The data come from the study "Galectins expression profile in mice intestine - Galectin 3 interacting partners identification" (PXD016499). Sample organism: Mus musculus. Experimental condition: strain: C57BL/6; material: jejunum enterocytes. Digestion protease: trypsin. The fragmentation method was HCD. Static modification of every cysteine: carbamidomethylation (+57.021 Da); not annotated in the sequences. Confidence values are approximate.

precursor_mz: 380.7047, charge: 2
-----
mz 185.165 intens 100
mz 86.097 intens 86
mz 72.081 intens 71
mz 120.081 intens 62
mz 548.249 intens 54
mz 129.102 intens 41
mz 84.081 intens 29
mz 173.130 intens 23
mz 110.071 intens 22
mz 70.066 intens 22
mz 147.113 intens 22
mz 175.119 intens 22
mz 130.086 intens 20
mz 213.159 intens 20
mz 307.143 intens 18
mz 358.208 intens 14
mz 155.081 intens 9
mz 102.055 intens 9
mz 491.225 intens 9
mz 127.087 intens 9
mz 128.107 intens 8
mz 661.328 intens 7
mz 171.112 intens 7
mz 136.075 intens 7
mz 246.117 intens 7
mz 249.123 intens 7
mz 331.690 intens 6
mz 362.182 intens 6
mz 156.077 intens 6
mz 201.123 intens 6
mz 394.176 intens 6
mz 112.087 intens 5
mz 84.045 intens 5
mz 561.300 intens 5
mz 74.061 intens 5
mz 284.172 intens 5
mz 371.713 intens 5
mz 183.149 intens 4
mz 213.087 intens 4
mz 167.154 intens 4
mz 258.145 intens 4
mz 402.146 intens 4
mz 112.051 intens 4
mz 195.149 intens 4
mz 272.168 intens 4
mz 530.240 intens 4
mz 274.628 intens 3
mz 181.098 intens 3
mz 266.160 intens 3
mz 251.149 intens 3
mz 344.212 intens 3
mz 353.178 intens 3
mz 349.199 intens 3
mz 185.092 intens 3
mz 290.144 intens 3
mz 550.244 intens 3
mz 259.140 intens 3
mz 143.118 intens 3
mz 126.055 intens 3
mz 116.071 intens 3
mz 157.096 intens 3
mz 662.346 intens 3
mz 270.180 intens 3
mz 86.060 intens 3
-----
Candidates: {"VLGPSCK": 0.99}
PTMs: only the fixed ones; Molecular formula: C32H57N9O10S; Theoretical neutral mass: 759.3949 Da; Error: -0.1 ppm; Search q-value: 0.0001; Observed mass: 759.395 Da; Order taken from the database: none
Peak labels:
-----
mz 185.165 intens 100 "a2"
mz 86.097 intens 86 "L/I immonium"
mz 72.081 intens 71 "V immonium"
mz 120.081 intens 62 "unknown"
mz 548.249 intens 54 "y5"
mz 129.102 intens 41 "y1-H2O"
mz 84.081 intens 29 "K-NH3 immonium"
mz 173.130 intens 23 "unknown"
mz 110.071 intens 22 "unknown"
mz 70.066 intens 22 "P immonium"
mz 147.113 intens 22 "y1"
mz 175.119 intens 22 "unknown"
mz 130.086 intens 20 "y1-NH3"
mz 213.159 intens 20 "b2"
mz 307.143 intens 18 "y2"
mz 358.208 intens 14 "unknown"
mz 155.081 intens 9 "internal GP"
mz 102.055 intens 9 "unknown"
mz 491.225 intens 9 "y4"
mz 127.087 intens 9 "internal GP-CO"
mz 128.107 intens 8 "unknown"
mz 661.328 intens 7 "y6"
mz 171.112 intens 7 "internal LG"
mz 136.075 intens 7 "unknown"
mz 246.117 intens 7 "y4++"
mz 249.123 intens 7 "unknown"
mz 331.690 intens 6 "unknown"
mz 362.182 intens 6 "unknown"
mz 156.077 intens 6 "unknown"
mz 201.123 intens 6 "unknown"
mz 394.176 intens 6 "y3"
mz 112.087 intens 5 "unknown"
mz 84.045 intens 5 "unknown"
mz 561.300 intens 5 "unknown"
mz 74.061 intens 5 "unknown"
mz 284.172 intens 5 "unknown"
mz 371.713 intens 5 "unknown"
mz 183.149 intens 4 "unknown"
mz 213.087 intens 4 "unknown"
mz 167.154 intens 4 "unknown"
mz 258.145 intens 4 "unknown"
mz 402.146 intens 4 "internal GPSC"
mz 112.051 intens 4 "unknown"
mz 195.149 intens 4 "b2-H2O"
mz 272.168 intens 4 "unknown"
mz 530.240 intens 4 "y5-H2O"
mz 274.628 intens 3 "y5++"
mz 181.098 intens 3 "unknown"
mz 266.160 intens 3 "unknown"
mz 251.149 intens 3 "unknown"
mz 344.212 intens 3 "unknown"
mz 353.178 intens 3 "unknown"
mz 349.199 intens 3 "unknown"
mz 185.092 intens 3 "internal PS"
mz 290.144 intens 3 "unknown"
mz 550.244 intens 3 "unknown"
mz 259.140 intens 3 "unknown"
mz 143.118 intens 3 "internal LG-CO"
mz 126.055 intens 3 "unknown"
mz 116.071 intens 3 "unknown"
mz 157.096 intens 3 "internal PS-CO"
mz 662.346 intens 3 "unknown"
mz 270.180 intens 3 "b3"
mz 86.060 intens 3 "unknown"
-----